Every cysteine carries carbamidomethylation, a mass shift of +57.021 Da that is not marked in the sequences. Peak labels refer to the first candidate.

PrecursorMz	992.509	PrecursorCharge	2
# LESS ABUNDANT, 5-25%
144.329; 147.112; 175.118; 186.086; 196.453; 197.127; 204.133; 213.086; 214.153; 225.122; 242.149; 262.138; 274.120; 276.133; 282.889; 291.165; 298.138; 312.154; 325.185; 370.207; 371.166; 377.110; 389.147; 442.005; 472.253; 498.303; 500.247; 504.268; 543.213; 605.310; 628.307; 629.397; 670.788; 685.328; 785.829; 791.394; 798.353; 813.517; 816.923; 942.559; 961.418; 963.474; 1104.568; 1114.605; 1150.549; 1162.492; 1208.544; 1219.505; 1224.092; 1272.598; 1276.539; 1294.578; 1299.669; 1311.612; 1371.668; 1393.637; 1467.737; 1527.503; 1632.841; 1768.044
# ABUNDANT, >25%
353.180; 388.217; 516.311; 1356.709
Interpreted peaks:
y1 +K 147.11
y2 +G 204.13
y3 +S 291.17
y4 +P 388.22
y5 +K 516.31
y6 +L 629.40
y8 +AI 813.52
y9 +E 942.56
y11 +GD 1114.61
y14 +GGQ 1356.71
b2 +[Gln->pyro-Glu]-QI 225.12
b3 +Q 353.18
b4 +F 500.25
b5 +Q 628.31
b6 +G 685.33
y4-18 370.21
y5-18 498.30
y15-17 1467.74
a2 197.13
a3 325.19
a4 472.25
QG internal 186.09
IQ-28 internal 214.15
IQ internal 242.15
QF internal 276.13
QGGQ internal 371.17
Candidates, best first:
* [Gln->pyro-Glu]-QIQFQGGQGDEAILKPSGK (0.99)
PTMs: cyclisation to pyroglutamate on the N-terminus; Chemical formula: C87H138N24O29; Calculated monoisotopic mass: 1983.0062 Da; Source protein: Osteoclast-stimulating factor 1 (myo1eb, A0A671UE07); Location: 894-912; Species: Sparus aurata; Neutral mass: 1983.003 Da; Residues the ladder does not order: Q1-I2, G7-Q8, G9-D10, A12-I13

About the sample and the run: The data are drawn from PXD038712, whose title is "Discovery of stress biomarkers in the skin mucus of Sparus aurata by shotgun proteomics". Sample organism: Sparus aurata. Conditions of this sample: material: skin mucus; treatment: repeated net-handling. The peptides come from proteins digested with trypsin. Spectra from Q Exactive.